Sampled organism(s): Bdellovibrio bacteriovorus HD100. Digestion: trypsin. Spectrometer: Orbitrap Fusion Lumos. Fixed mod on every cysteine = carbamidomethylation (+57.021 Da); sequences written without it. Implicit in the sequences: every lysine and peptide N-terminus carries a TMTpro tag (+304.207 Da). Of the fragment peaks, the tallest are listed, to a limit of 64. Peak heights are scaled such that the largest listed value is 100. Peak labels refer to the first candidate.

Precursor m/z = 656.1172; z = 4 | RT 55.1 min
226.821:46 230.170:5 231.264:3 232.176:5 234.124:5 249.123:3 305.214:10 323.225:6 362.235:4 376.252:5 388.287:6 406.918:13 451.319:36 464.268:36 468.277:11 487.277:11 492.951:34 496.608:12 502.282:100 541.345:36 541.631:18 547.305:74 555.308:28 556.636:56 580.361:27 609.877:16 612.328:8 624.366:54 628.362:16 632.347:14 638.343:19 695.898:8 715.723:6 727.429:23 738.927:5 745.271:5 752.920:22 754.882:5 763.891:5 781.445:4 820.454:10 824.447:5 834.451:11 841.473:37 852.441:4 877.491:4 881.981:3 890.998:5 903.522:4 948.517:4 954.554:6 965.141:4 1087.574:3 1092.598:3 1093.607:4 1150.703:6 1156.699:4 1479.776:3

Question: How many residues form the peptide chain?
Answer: Length: 15 residues.

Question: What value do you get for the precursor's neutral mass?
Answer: 2620.440 Da [(m/z − 1.00728) × 4].

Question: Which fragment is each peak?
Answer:
305.21	intact tag
376.25	b1
406.92	b6³⁺
451.32	y1
464.27	b8³⁺
502.28	b9³⁺
541.35	b5²⁺
556.64	b10³⁺
580.36	y2
609.88	b6²⁺
632.35	b12³⁺
695.90	b8²⁺
727.43	y3
752.92	b9²⁺
824.45	y4-NH3
834.45	b10²⁺
841.47	y4
881.98	b11-H2O²⁺
891.00	b11²⁺
954.55	y5

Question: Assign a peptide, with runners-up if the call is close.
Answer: AKTTAHGDNYINFEK
P(correct): 0.99

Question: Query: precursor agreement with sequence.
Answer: With a calculated m/z of 656.1180, the error comes to -1.3 ppm.